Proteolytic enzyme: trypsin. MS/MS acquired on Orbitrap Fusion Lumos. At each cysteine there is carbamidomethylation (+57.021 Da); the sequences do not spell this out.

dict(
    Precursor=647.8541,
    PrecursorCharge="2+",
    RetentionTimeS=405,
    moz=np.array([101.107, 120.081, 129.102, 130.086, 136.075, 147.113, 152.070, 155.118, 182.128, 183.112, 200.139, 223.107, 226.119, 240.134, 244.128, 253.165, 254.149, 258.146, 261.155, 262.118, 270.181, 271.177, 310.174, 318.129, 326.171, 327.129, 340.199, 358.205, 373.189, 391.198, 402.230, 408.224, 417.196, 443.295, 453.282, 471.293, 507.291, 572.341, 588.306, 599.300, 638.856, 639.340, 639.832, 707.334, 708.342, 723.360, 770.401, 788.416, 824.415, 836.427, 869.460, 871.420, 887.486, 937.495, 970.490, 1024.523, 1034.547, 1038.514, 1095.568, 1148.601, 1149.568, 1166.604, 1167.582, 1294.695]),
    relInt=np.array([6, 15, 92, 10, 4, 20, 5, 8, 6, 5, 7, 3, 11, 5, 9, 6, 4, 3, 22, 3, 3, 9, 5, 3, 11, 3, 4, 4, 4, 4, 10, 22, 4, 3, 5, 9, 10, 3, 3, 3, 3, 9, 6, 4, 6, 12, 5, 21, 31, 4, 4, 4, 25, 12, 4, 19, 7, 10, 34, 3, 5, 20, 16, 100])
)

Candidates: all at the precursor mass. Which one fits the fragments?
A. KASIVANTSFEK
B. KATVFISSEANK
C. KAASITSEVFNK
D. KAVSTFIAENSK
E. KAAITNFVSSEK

The answer is C, KAASITSEVFNK. Matches among the b and y ions: 5 for A, 7 for B, 19 for C, 5 for D and 7 for E.

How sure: 0.99
Labelled peaks: prec = 1294.695 | y1-H2O = 129.102 | y10 = 1095.568 | y7 = 824.415 | b9 = 887.486 | y3 = 408.224 | y2 = 261.155 | b8 = 788.416 | y11 = 1166.604 | y1 = 147.113 | y9 = 1024.523 | imm(F) = 120.081 | y6 = 723.360 | y8 = 937.495 | y4 = 507.291 | y1-NH3 = 130.086 | prec-NH3++ = 639.340 | y2-NH3 = 244.128 | b5 = 471.293 | b3 = 271.177 | b2 = 200.139 | b10 = 1034.547 | b3-H2O = 253.165 | a1 = 101.107 | b2-H2O = 182.128 | y11-NH3 = 1149.568 | b2-NH3 = 183.112 | b5-H2O = 453.282 | b8-H2O = 770.401 | int. TSEV = 417.196 | b3-NH3 = 254.149 | b4-H2O = 340.199 | y3-NH3 = 391.198 | b9-H2O = 869.460 | b4 = 358.205 | int. FN = 262.118 | int. TSE = 318.129 | prec-H2O++ = 638.856 | a5 = 443.295 | b6 = 572.341 | b11 = 1148.601